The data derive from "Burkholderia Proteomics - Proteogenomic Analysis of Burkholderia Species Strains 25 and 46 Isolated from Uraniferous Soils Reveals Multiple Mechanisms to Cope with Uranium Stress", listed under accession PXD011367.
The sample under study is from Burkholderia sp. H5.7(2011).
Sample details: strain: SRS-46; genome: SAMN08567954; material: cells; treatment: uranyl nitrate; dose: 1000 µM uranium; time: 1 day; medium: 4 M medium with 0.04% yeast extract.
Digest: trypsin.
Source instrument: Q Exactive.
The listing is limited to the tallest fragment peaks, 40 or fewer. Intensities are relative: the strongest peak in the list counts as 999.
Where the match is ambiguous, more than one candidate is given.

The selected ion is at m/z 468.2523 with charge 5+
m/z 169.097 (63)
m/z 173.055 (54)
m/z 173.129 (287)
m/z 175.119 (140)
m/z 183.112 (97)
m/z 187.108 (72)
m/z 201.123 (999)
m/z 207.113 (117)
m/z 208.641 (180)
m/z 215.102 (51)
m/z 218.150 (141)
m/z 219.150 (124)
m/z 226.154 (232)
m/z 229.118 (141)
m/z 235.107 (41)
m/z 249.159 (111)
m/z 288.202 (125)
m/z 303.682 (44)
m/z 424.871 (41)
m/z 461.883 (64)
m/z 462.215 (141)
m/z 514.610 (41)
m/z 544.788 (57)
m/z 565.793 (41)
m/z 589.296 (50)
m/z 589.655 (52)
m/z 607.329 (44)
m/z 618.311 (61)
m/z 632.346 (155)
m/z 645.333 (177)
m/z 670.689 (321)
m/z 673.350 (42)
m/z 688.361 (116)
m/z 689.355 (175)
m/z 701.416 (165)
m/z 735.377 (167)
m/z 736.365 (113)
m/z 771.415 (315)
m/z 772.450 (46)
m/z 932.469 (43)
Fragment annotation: 201.12 a2 | 670.69 y20³⁺ | 771.42 y15²⁺ | 226.15 PK internal | 689.36 y7 | 632.35 y19³⁺ | 218.15 y2 | 229.12 b2 | 187.11 VD-CO internal | 169.10 AP internal | 618.31 y6 | 544.79 y11²⁺ | 173.06 DG internal | 589.66 y17³⁺ | 215.10 VD internal | 932.47 y9 | 673.35 y13²⁺ | 514.61 y15³⁺
Match: DLVDGAPKPVKEGVDKAAAEEAK 99%
Modified residues: none
Chemical formula: C101H169N27O36
Monoisotopic mass: 2336.2224 Da
Precursor mass error: +1.2 ppm
Intensity explained: 55%
Bonds covered: 11 of 22
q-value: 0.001